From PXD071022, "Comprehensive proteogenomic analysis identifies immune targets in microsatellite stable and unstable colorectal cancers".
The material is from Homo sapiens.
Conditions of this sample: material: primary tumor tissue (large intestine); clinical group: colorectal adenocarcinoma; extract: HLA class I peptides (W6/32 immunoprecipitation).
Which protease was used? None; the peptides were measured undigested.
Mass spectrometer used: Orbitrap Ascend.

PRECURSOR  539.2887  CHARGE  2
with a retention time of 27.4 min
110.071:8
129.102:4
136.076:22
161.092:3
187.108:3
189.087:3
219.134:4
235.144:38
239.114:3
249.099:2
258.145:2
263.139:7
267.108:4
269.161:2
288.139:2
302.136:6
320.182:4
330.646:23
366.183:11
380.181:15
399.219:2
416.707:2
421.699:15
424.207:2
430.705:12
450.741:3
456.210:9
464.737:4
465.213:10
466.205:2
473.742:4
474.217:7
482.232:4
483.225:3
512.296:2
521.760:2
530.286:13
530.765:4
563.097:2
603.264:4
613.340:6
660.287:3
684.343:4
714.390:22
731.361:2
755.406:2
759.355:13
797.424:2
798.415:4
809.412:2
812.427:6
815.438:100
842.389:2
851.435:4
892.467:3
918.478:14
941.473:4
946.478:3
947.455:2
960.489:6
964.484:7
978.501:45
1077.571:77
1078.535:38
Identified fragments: 269.161 -> y2 | 512.296 -> y4 | 613.340 -> y5 | 714.390 -> y6 | 815.438 -> y7 | 978.501 -> y8 | 263.139 -> b2 | 809.412 -> b7 | 946.478 -> b8 | 473.742 -> b8^2+ | 797.424 -> y7-H2O | 798.415 -> y7-NH3 | 399.219 -> y7-H2O^2+ | 960.489 -> y8-H2O | 464.737 -> b8-H2O^2+ | 235.144 -> a2 | 918.478 -> a8 | 530.286 -> precursor-H2O^2+ | 1077.571 -> precursor | 110.071 -> Imm-H | 136.076 -> Imm-Y
Assignment: VYTTTRSHL
Chance of being right: 99%
Modified residues: none; Chemical formula: C47H76N14O15; Calculated monoisotopic mass: 1076.5615 Da; Mass error: +1.3 ppm; Matched intensity: 60%; Backbone bonds with an ion: 7 of 8; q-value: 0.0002; Protein's organism: Homo sapiens; Measured neutral mass: 1076.563 Da
Likely also present: HEAQHGVTSL, charge 2, m/z 539.77; its peaks: 219.134 -> y2 | 267.108 -> b2 | 320.182 -> y3 | 466.205 -> b4 | 603.264 -> b5 | 660.287 -> b6 | 759.355 -> b7 | 812.427 -> y8 | 941.473 -> y9